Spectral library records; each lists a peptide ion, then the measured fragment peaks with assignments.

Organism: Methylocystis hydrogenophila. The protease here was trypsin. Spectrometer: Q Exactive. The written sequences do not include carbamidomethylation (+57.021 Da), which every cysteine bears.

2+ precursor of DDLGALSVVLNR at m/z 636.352
102.055[101]
104.053[77]
110.072[306]
120.081[449]
129.102[217]
130.086[78]
136.076[190]
143.118[130]
147.113[143]
155.081[64]
157.134[97]
159.092[999]
169.134[331]
171.113[133]
173.129[227]
175.119[240] [y1+]
183.149[104]
185.129[77]
185.164[180]
187.108[66]
187.144[70]
197.129[337]
201.124[203]
203.066[64] [a2+]
215.139[99]
229.119[65]
231.061[184] [b2+]
233.165[63]
237.123[248]
242.150[134] [int. LGA]
243.134[77]
265.118[81]
286.140[68] [int. DLG]
308.170[77]
344.145[143] [b3+]
357.178[66] [int. DLGA]
359.120[72]
401.166[157] [b4+]
402.247[188] [y3+]
442.764[196]
444.209[106] [a5+]
472.205[189] [b5+]
501.314[254] [y4+]
600.386[246] [y5+]
617.359[76]
687.415[823] [y6+]
710.308[73]
715.870[70]
731.389[84]
745.436[132]
752.399[98]
787.466[70]
800.497[628] [y7+]
822.435[72]
836.411[95]
860.427[117]
871.538[204] [y8+]
874.477[78]
884.519[520]
928.558[673] [y9+]
961.554[123]
971.531[76]
1007.496[147]
1074.637[159]
Match probability: 0.99

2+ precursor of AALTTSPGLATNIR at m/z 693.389
110.072[77]
115.087[38] [a2+]
120.081[36]
129.102[65]
130.087[34]
136.076[36]
143.082[87] [b2+]
147.113[45]
157.097[25] [int. SP-CO]
173.129[25]
175.119[69] [y1+]
185.092[61] [int. SP]
185.165[27]
187.144[39] [int. LT-CO]
197.129[31] [int. LT-H2O]
199.108[28]
201.123[51]
202.082[31]
211.144[53]
215.139[82] [int. LT]
230.114[38]
256.166[112] [b3+]
259.105[27]
267.109[51]
268.166[39] [int. PGL]
272.124[39]
286.141[28] [int. TSP]
298.176[34]
301.187[37]
312.192[25]
327.166[41]
339.204[68] [b4-H2O+]
343.198[35] [int. GLAT]
357.214[109] [b4+]
396.185[34]
414.196[40]
421.248[177] [y8++]
422.239[49]
426.236[26]
440.251[80] [b5-H2O+]
444.246[57]
455.759[25] [y9-H2O++]
464.766[48] [y9++]
488.287[52]
491.262[27]
503.297[42] [y4+]
509.272[83]
527.282[74] [b6-H2O+]
547.801[36]
574.332[97] [y5+]
675.384[43]
675.881[50]
684.387[40] [precursor-H2O++]
687.415[25] [y6+]
733.410[30]
744.438[83] [y7+]
824.462[33] [y8-NH3+]
841.489[999] [y8+]
870.417[33]
898.499[26]
928.522[402] [y9+]
1004.522[31]
1029.568[338] [y10+]
1130.617[228] [y11+]
Match probability: 0.99

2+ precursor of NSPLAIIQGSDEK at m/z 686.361
101.071[99] [imm. Q]
110.072[255]
120.081[226]
129.066[140]
129.102[360] [y1-H2O+]
130.064[120]
130.086[182] [y1-NH3+]
136.076[307]
143.118[158]
147.113[303] [y1+]
157.061[234]
159.092[227]
171.113[120]
174.087[377] [a2+]
175.119[354]
183.149[870] [int. PL-CO]
185.056[91] [b2-NH3+]
185.092[97] [int. SP]
202.082[551] [b2+]
211.144[581] [int. PL]
212.103[85]
213.087[88]
218.150[109]
234.145[101]
258.145[115] [y2-H2O+]
276.156[136] [y2+]
281.125[91] [b3-H2O+]
282.108[117] [b3-NH3+]
282.181[365] [int. PLA]
299.135[265] [b3+]
367.269[87]
384.223[86]
395.192[120] [b4-NH3+]
395.265[201] [int. PLAI]
424.180[144]
465.247[96] [b5-H2O+]
466.229[170] [b5-NH3+]
483.256[100] [b5+]
535.236[310] [y5+]
585.302[496]
585.816[737] [y11++]
646.266[179] [y6-NH3+]
652.294[168]
663.296[233] [y6+]
677.361[155] [precursor-H2O++]
677.853[105] [precursor-NH3++]
701.373[130]
776.378[673] [y7+]
830.419[191]
832.453[298]
873.476[85]
889.465[505] [y8+]
895.401[110]
941.440[91]
959.457[501]
960.494[999] [y9+]
974.521[86]
975.516[88]
1032.458[103]
1072.547[136]
1073.580[320] [y10+]
1089.557[114]
1169.595[208]
1170.628[573] [y11+]
Match probability: 0.99